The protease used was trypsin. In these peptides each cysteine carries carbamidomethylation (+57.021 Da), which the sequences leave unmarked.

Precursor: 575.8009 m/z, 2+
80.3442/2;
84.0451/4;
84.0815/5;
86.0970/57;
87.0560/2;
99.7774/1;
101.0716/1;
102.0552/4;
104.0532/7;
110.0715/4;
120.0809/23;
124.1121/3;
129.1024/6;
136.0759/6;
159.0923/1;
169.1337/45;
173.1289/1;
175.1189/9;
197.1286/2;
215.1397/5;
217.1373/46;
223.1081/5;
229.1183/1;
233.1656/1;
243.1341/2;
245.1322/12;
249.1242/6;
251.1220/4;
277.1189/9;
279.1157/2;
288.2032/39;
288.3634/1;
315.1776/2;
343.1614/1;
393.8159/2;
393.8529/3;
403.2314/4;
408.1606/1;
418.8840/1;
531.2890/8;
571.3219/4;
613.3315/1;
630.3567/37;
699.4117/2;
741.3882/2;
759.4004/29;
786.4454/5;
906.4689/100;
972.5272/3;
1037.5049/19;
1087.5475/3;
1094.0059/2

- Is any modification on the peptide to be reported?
  No, nothing to report.

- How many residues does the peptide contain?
  The peptide is 9 residues long.

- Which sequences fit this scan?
  IMFEVQDLR, 0.99

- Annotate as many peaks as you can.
  175.1189,y1 +R
288.2032,y2 +L
403.2314,y3 +D
531.2890,y4 +Q
630.3567,y5 +V
759.4004,y6 +E
906.4689,y7 +F
1037.5049,y8 +M
245.1322,b2 +IM
613.3315,y5-NH3
741.3882,y6-H2O
217.1373,a2
229.1183,internal EV
249.1242,internal FE-CO
251.1220,internal MF-CO
277.1189,internal FE
279.1157,internal MF
343.1614,internal VQD
408.1606,internal MFE
84.0451,immonium E-H2O
86.0970,immonium L/I
101.0716,immonium Q
102.0552,immonium E
104.0532,immonium M
120.0809,immonium F

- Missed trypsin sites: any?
  None.

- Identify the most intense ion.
  The peak at m/z 906.4689 is y7: the last 7 residues (FEVQDLR), charge 1+.